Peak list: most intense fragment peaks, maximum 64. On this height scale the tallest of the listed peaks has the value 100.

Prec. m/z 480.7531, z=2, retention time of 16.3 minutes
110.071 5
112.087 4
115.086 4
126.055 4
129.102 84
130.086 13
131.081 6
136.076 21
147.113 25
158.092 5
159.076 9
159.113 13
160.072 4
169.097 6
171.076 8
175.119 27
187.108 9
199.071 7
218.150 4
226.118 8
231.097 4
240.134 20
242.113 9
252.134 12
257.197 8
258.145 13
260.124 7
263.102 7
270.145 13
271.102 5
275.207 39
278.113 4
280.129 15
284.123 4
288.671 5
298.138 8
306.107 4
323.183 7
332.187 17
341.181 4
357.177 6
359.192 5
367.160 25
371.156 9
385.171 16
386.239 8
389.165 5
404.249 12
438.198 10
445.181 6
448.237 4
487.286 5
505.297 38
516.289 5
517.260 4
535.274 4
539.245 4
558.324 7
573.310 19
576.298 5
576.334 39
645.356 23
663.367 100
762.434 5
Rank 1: [-17.0265]-QSVSATEKK (prob. 99%)
PTMs: cyclisation to pyroglutamate on the N-terminus | Elemental formula: C40H69N11O16 | Calculated mass: 959.4924 Da | Error: -0.8 ppm | Share of listed intensity explained: 79% | Bond coverage: 7 of 8 | Order taken from the database: Q1-S2
Assigned peaks: 147.113 (y1), 275.207 (y2), 404.249 (y3), 505.297 (y4), 576.334 (y5), 288.671 (y5(2+)), 663.367 (y6), 332.187 (y6(2+)), 762.434 (y7), 199.071 (b2), 298.138 (b3), 385.171 (b4), 129.102 (y1-H2O), 130.086 (y1-NH3), 257.197 (y2-H2O), 386.239 (y3-H2O), 487.286 (y4-H2O), 558.324 (y5-H2O), 645.356 (y6-H2O), 323.183 (y6-H2O(2+)), 280.129 (b3-H2O), 367.160 (b4-H2O), 438.198 (b5-H2O), 539.245 (b6-H2O), 171.076 (a2), 270.145 (a3), 357.177 (a4), 131.081 (int SA-CO), 159.076 (int SA), 159.113 (int SV-CO), 169.097 (int SV-H2O), 187.108 (int SV), 231.097 (int TE), 240.134 (int EK-H2O), 242.113 (int SAT-H2O), 258.145 (int EK), 260.124 (int SAT), 341.181 (int TEK-H2O), 359.192 (int TEK), 389.165 (int SATE)

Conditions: The sample was taken from Homo sapiens. Sample conditions: clinical group: histologically normal; time: adult; material: frontal cortex; extract: basic reversed-phase peptide fractionation; method: basic reversed-phase fractionation, LTQ Orbitrap Elite; fraction: 02. The proteins were cleaved with trypsin. How were the ions fragmented? By HCD.